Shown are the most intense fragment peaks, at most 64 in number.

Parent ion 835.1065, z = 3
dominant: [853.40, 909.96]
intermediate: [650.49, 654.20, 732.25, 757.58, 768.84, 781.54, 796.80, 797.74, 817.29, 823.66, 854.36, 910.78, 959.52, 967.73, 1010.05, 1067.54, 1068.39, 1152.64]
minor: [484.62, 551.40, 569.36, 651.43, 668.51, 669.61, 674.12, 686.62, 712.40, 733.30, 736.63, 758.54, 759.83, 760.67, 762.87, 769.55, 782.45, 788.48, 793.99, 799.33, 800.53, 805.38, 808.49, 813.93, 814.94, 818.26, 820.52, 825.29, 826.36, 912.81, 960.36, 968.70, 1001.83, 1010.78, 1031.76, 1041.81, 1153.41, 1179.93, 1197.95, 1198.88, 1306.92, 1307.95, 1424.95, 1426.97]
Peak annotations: y17(2+) (909.96), y16(2+) (853.40), y20(2+) (1067.54), y15(2+) (796.80), y18(2+) (959.52), y14(2+) (732.25), y13(2+) (654.20), b16(2+) (817.29), y7 (757.58), y11 (1152.64), y9 (967.73), b8-H2O (781.54), y22(3+) or b15(2+) (768.84), b8 (799.33), b7 (686.62), b11 (1197.95), b8-H2O 13C (782.45), y9 13C (968.70), y7 13C (758.54), b10 (1041.81), y13 (1306.92), b11 13C (1198.88), y13 13C (1307.95)
First choice: EAGLDTVILERPGNAPLPSGHGFR
Estimated probability: 99%
Formula: C110H175N33O34 | Theoretical neutral mass: 2502.2979 Da | Precursor mass error: -0.1 ppm | Explained intensity: 58% | Neutral mass: 2502.298 Da | Order not fixed by the main ion series: E1-L4, D5-T6, P12-G13, N14-A15, P18-R24

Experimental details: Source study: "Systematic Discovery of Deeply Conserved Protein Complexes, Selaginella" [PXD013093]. Sample origin: Selaginella moellendorffii. Protein digestion was performed with trypsin. MS used: Orbitrap Fusion Lumos. Fragments were measured at unit resolution, so match them within 0.5 m/z.